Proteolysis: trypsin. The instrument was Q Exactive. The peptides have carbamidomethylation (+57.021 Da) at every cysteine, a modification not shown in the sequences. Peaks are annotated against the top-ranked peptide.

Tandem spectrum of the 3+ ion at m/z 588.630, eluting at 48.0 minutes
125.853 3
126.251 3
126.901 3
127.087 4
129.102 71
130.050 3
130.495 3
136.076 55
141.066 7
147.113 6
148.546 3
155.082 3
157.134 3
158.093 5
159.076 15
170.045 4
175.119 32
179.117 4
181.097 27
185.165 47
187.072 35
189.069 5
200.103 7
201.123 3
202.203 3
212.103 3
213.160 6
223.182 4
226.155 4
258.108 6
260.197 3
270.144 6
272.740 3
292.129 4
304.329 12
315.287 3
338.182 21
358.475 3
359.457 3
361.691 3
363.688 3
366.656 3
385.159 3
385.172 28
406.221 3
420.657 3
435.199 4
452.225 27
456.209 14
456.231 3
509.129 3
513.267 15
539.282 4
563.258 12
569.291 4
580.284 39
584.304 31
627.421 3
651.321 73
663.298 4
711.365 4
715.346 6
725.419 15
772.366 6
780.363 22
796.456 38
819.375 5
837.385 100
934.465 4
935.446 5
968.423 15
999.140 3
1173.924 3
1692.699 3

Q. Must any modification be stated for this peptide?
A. No, none to report.

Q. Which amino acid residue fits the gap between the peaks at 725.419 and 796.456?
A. A difference of 71.037 is observed; it matches alanine (A), residue mass 71.037.

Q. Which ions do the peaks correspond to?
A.
136.076	imm. Y
158.093	y1-17
159.076	int. AD-28
175.119	y1
185.165	a2
187.072	int. AD
189.069	int. MG
200.103	int. AQ
213.160	b2
226.155	int. KP
258.108	int. ADA
270.144	int. PTA
338.182	y2
385.172	int. PTAD
435.199	y3-17
452.225	y3
456.209	int. PTADA
563.258	y4-17
580.284	y4
651.321	y5
725.419	b7
780.363	y6
796.456	b8
819.375	y7-18
837.385	y7
968.423	y8

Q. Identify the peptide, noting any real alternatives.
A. LVKPTADAMGEAQNYR
Estimated confidence: 99%
Runners-up: none close

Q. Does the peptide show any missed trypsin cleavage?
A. Missed cleavages: none.

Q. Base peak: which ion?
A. The identity of the m/z 837.385 peak is y7: the last 7 residues (GEAQNYR), charge 1+.

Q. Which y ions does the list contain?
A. y1, y2, y3, y4, y5, y6, y7 and y8.